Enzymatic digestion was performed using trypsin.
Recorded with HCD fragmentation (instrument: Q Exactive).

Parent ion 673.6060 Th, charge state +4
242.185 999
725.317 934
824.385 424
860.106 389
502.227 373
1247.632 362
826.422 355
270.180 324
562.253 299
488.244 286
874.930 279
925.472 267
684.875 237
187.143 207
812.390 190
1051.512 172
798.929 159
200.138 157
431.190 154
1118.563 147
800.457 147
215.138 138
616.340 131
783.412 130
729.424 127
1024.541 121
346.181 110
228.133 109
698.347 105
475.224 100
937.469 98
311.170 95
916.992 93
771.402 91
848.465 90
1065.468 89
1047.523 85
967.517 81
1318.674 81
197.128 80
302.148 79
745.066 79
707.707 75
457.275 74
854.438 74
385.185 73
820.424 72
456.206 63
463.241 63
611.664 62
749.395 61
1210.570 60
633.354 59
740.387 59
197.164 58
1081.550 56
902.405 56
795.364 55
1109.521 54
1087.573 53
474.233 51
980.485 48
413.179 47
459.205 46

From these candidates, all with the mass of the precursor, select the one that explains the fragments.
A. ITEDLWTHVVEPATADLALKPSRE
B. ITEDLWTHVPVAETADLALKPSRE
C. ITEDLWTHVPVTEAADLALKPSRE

Answer A: ITEDLWTHVVEPATADLALKPSRE. The number of matched b and y ions is 18 for A, 16 for B and 16 for C.

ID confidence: confident, 99%
What each peak is:
y4	488.244
y5	616.340
y6	729.424
y7	800.457
y8^2	457.275
y13^2	684.875
y14^2	749.395
y15^2	798.929
y16^2	848.465
y17^2	916.992
y17^3	611.664
y18^2	967.517
y20^3	745.066
y21^3	783.412
y22^3	826.422
y23^3	860.106
b2	215.138
b4	459.205
y14-H2O^2	740.387
b2-H2O	197.128
b17-H2O^2	937.469
a2	187.143
int(PATAD)	456.206